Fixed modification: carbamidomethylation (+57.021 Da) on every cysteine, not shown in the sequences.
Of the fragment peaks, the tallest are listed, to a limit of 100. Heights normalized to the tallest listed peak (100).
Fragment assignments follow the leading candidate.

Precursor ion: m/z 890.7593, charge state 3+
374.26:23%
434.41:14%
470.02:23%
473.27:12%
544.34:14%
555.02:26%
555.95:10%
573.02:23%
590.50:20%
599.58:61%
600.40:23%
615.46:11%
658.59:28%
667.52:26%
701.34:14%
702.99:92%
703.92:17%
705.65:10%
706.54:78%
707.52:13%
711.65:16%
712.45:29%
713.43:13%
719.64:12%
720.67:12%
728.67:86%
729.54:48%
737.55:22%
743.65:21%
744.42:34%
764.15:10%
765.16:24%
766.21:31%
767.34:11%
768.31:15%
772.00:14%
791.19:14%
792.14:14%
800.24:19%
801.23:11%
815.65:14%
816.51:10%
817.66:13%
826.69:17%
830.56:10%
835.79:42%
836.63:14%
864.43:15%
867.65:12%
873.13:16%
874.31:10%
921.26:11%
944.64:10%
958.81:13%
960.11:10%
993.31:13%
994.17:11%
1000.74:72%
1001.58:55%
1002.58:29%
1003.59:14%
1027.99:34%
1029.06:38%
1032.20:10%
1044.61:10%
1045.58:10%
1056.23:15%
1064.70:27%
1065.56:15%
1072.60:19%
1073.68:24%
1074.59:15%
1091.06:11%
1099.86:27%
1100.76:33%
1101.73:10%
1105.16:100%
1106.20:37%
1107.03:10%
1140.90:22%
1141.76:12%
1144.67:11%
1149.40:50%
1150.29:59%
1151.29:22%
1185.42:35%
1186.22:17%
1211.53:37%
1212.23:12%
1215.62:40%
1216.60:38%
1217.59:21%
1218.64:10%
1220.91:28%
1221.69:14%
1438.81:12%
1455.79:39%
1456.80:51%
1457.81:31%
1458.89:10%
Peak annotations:
y4: 374.26
y5 +V: 473.27
y6 +A: 544.34
y7 +A: 615.46
y9 +EA: 815.65
y10 +E: 944.64
y12 +AG: 1072.60
y17: 1455.79
y17++: 728.67
y18++ +A: 764.15
b14: 1144.67
b15 +A: 1215.62
b20++: 800.24
b21++ +A: 835.79
b24++ +GEE: 993.31
b27++ +AAA: 1099.86
b28++ +V: 1149.40
b15 iso1: 1216.60
Putative peptide: RGDAGGGAAATASTAPGGTAAGEEAAAVAAGR (prob. 90%)
PTMs: none | Error: -7.2 ppm | Share of listed intensity explained: 20% | Cleavages seen: 11 of 31 | Species: Chlamydomonas reinhardtii | Measured neutral mass: 2669.256 Da | Order not shown by the fragments: R1-T14, P16-A20, A29-R32

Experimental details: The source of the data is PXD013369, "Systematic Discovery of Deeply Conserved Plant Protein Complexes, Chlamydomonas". The sample comes from Chlamydomonas reinhardtii. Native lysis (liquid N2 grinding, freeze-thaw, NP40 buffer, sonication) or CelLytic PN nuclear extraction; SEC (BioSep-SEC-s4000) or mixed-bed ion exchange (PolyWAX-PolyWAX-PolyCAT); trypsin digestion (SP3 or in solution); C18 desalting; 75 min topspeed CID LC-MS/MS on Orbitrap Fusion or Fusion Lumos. Sample conditions: run type: fraction series; strain: UTEX 2337 (cell wall-less); material: whole cells; extract: nuclear extract (CelLytic PN kit); method: size exclusion fractionation (BioSep-SEC-s4000), Orbitrap Fusion; fraction: 34. Enzyme used for proteolysis: trypsin. MS2 resolution: low (0.5 m/z tolerance).